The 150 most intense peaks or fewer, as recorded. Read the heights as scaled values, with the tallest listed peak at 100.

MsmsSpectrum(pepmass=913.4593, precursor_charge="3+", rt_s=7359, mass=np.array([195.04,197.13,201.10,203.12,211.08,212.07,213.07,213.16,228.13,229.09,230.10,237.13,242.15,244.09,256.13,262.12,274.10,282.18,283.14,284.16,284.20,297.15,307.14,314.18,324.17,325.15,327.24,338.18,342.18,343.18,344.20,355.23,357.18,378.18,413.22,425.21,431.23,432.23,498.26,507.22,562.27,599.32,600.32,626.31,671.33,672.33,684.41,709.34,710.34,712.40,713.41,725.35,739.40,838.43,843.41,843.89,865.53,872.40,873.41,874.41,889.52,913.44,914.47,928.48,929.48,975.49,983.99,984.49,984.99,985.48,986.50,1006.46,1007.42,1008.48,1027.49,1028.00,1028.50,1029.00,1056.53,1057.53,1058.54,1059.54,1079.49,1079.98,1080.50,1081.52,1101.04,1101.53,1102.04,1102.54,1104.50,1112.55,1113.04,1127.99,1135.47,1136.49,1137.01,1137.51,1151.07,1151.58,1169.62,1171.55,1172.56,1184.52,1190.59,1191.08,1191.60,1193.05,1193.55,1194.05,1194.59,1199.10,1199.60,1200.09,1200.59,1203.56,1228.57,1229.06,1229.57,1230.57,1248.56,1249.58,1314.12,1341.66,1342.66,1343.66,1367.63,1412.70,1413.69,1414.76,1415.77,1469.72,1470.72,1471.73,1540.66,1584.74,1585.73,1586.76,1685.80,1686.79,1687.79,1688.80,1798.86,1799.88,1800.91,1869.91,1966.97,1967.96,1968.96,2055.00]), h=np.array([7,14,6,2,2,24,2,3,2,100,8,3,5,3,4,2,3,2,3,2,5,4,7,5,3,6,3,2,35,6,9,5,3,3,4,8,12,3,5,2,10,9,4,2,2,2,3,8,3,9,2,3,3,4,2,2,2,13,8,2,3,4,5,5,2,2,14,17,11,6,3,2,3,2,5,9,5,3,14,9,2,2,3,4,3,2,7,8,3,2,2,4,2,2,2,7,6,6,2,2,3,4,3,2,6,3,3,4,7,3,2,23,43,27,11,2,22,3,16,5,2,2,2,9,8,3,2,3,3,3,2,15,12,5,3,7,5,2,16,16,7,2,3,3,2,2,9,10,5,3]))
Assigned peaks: 338.18 y2 | 425.21 y3 | 562.27 y4 | 709.34 y5 | 872.40 y6 | 1056.53 y8 | 1171.55 y9 | 1228.57 y10 | 1341.66 y11 | 671.33 y11^2+ | 1412.70 y12 | 1469.72 y13 | 1584.74 y14 | 1685.80 y15 | 1798.86 y16 | 1869.91 y17 | 1966.97 y18 | 983.99 y18^2+ | 1027.49 y19^2+ | 1101.04 y20^2+ | 1199.10 y22^2+ | 229.09 b2 | 342.18 b3 | 1190.59 y22-NH3^2+ | 211.08 b2-H2O | 212.07 b2-NH3 | 324.17 b3-H2O | 325.15 b3-NH3 | 201.10 a2 | 314.18 a3 | 197.13 int(PV) | 228.13 int(NI) | 242.15 int(GAI) | 244.09 int(DGA) | 256.13 int(SPA) | 274.10 int(TDG) | 282.18 int(PAI) | 344.20 int(PVF) | 357.18 int(DGAI) | 431.23 int(PVFS) | 498.26 int(PAITD) | 599.32 int(PVFSPA) | 213.07 b2-NH3 isotope | 230.10 b2 isotope | 343.18 b3 isotope | 432.23 int(PVFS) isotope | 600.32 int(PVFSPA) isotope | 710.34 y5 isotope | 873.41 y6 isotope | 874.41 y6 2nd isotope | 984.49 y18^2+ isotope | 984.99 y18^2+ 2nd isotope | 985.48 y18^2+ 3rd isotope | 1028.00 y19^2+ isotope | 1028.50 y19^2+ 2nd isotope | 1029.00 y19^2+ 3rd isotope | 1057.53 y8 isotope | 1058.54 y8 2nd isotope | 1059.54 y8 3rd isotope | 1101.53 y20^2+ isotope | 1102.04 y20^2+ 2nd isotope | 1102.54 y20^2+ 3rd isotope | 1172.56 y9 isotope | 1191.08 y22-NH3^2+ isotope | 1199.60 y22^2+ isotope | 1200.09 y22^2+ 2nd isotope | 1200.59 y22^2+ 3rd isotope | 1229.57 y10 isotope | 1230.57 y10 2nd isotope | 1342.66 y11 isotope | 1343.66 y11 2nd isotope | 1470.72 y13 isotope | 1471.73 y13 2nd isotope | 1585.73 y14 isotope | 1686.79 y15 isotope | 1687.79 y15 2nd isotope | 1688.80 y15 3rd isotope | 1799.88 y16 isotope | 1967.96 y18 isotope | 1968.96 y18 2nd isotope
Rank 1: NNIPVFSPAITDGAIGDAIYFHSYR - confident
Modified residues: none
Elemental formula: C126H184N32O37
Calculated mass: 2737.3500 Da
Precursor mass error: +2.2 ppm
Bonds covered: 20 of 24
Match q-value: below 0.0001
Protein: deoxyhypusine synthase (NEMVEDRAFT_v1g172583, A7SNR4)
Residues: 227-251
Precursor neutral mass: 2737.356 Da
Order not shown by the fragments: P4-V5, A18-I19, Y24-R25

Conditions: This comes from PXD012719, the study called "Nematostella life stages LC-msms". Organism: Nematostella vectensis. The sample was digested using trypsin. MS/MS on Q Exactive, fragmentation by HCD.